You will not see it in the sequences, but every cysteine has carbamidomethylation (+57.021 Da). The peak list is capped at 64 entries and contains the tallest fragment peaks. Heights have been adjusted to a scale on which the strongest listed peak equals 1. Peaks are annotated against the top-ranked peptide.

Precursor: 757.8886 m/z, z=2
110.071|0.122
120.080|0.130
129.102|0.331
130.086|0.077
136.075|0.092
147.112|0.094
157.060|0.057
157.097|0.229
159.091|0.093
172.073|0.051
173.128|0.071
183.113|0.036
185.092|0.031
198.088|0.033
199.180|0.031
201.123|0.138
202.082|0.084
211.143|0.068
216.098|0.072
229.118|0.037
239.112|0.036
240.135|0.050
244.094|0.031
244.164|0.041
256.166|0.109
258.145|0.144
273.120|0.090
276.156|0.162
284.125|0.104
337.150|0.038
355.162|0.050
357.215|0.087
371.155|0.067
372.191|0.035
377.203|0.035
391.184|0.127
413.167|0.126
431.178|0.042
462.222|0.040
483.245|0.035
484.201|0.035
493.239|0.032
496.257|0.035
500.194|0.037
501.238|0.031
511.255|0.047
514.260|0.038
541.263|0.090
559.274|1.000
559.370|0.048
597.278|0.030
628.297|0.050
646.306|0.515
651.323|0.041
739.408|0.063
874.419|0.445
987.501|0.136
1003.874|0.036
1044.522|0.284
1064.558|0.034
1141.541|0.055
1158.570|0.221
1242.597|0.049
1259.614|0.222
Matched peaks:
y(1) 147.112
y(2) 276.156
y(3) 391.184
y(4) 462.222
y(5) 559.274
y(6) 646.306
y(8) 874.419
y(9) 987.501
y(10) 1044.522
y(11) 1158.570
y(12) 1259.614
b(2) 157.097
b(3) 256.166
b(4) 357.215
y(1)-NH3 130.086
y(2)-H2O 258.145
y(5)-H2O 541.263
y(6)-H2O 628.297
y(11)-NH3 1141.541
y(12)-NH3 1242.597
b(6)-NH3 511.255
a(2) 129.102
int. NG 172.073
int. VT-CO 173.128
int. VT-H2O 183.113
int. SP 185.092
int. TN-H2O 198.088
int. VT 201.123
int. TN 216.098
int. LD 229.118
int. TNG 273.120
int. PAD 284.125
int. SPAD 371.155
int. VTNG 372.191
int. PADE 413.167
Top candidate: GVVTNGLDLSPADEK
Posterior probability: 99%
Molecular formula: C64H107N17O25
Calculated monoisotopic mass: 1513.7624 Da
Mass error: +0.2 ppm
Intensity explained: 78%
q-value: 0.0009
Protein match: Neurofilament medium polypeptide (NEFM, P07197)
Species: Homo sapiens

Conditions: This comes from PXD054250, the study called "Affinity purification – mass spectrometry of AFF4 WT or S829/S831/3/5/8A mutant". Sample from Homo sapiens. Sample details: strain: HEK293T; material: cells; treatment: insulin; dose: 100 nM; time: 30 min; extract: anti-FLAG immunoprecipitation. The digest was prepared with trypsin. Mass spectrometer: Orbitrap Fusion Lumos. Processing: isotope clusters collapsed and converted to charge 1; other peaks left as measured.